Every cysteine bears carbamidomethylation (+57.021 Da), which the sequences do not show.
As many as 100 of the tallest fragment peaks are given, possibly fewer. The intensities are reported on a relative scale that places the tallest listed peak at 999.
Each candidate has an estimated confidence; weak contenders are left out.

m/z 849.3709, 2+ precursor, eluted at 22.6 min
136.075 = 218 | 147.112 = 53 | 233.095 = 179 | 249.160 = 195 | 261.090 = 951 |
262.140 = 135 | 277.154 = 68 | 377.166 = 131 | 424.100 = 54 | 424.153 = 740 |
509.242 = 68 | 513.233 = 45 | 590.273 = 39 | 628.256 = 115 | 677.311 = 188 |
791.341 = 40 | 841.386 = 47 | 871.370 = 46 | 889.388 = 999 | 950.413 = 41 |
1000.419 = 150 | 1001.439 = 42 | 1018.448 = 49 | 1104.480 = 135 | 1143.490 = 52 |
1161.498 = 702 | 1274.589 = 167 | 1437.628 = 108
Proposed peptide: MEYIGSQPDSNVDDK [99%]
Theoretical neutral mass: 1696.7250 Da; Share of listed intensity explained: 93%; Cleavages seen: 10 of 14; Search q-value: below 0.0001; Source protein: Uncharacterized protein (NEZAVI_LOCUS6896, A0A9P0MNG8); Location: 219-233; Neutral mass: 1696.727 Da; Order not shown by the fragments: M1-E2, S6-Q7, P8-D9, N11-V12
Peak labels:
y1 147.112
y2 262.140
y3 377.166
y5 590.273
y6 677.311
y8 889.388
y10 1104.480
y11 1161.498
y12 1274.589
b2 261.090
b3 424.153
y8-H2O 871.370
y9-NH3 1000.419
y11-H2O 1143.490
b7-H2O 791.341
a2 233.095
internal YI-CO 249.160
internal YI 277.154
internal PDSNV 513.233
internal PDSNVD 628.256
immonium Y 136.075

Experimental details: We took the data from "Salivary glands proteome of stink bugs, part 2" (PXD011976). Sampled organism(s): Nezara viridula. Conditions of this sample: material: salivary glands; sex and stage: mature female; extract: soluble protein extract, trypsin digest. The sample was digested using trypsin. Which instrument? Q Exactive Plus.